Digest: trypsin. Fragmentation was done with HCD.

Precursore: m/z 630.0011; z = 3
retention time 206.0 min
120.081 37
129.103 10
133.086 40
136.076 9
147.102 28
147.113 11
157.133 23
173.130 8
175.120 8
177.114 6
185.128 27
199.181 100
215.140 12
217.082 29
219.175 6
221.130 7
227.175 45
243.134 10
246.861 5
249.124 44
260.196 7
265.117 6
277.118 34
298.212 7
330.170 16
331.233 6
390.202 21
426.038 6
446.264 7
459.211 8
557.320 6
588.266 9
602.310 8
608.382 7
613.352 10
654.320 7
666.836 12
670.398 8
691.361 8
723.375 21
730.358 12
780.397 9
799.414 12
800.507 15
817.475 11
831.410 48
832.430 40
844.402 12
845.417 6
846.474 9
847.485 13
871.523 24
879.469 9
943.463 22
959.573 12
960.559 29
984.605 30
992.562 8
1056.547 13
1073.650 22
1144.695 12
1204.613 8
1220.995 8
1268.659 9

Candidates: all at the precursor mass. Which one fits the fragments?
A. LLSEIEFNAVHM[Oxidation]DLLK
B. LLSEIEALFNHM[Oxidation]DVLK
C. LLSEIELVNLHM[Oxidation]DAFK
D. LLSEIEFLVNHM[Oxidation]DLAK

It's D: LLSEIEFLVNHM[Oxidation]DLAK.

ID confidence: 0.99
Fragment assignments:
120.081	F immonium
129.103	y1-H2O
147.113	y1
199.181	a2
227.175	b2
331.233	y3
390.202	internal IEF
446.264	y4
459.211	internal SEIE
602.310	y10^2+
666.836	y11^2+
723.375	y12^2+
730.358	y6
780.397	y7-CH4SO
799.414	y14-CH4SO^2+
831.410	y14^2+
844.402	y7
879.469	y8-CH4SO
943.463	y8
1056.547	y9
1268.659	y11-CH4SO